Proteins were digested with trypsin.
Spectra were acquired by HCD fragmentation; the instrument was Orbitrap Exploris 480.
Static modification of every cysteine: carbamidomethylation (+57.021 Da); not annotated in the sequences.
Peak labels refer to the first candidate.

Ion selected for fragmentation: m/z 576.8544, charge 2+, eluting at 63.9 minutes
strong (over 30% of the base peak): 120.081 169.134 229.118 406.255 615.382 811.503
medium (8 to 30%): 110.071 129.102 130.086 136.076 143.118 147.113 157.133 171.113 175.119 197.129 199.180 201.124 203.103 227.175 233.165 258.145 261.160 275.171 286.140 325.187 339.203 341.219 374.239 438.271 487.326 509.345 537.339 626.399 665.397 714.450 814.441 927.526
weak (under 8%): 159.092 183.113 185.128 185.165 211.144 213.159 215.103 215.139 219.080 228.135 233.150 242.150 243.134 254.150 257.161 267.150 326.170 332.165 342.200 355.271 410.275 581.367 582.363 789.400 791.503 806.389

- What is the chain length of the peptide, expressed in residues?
  Residues: 11.

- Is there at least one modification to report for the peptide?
  No, there is none to report.

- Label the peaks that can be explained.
    811.503 y8
  615.382 y6
  406.255 y8++
  229.118 b2
  438.271 PVGAL internal
  714.450 y7
  537.339 PVGALV internal
  201.124 a2
  129.102 y1-H2O
  147.113 y1
  325.187 PVGA internal
  374.239 y3
  341.219 LVQ internal
  275.171 y2
  258.145 y2-NH3
  487.326 y4
  130.086 y1-NH3
  242.150 GAL internal
  254.150 PVG internal
  257.161 y2-H2O
  228.135 VGA internal
  342.200 b3
  326.170 DIP internal

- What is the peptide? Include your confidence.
  LDIPVGALVQK
Conf.: 99%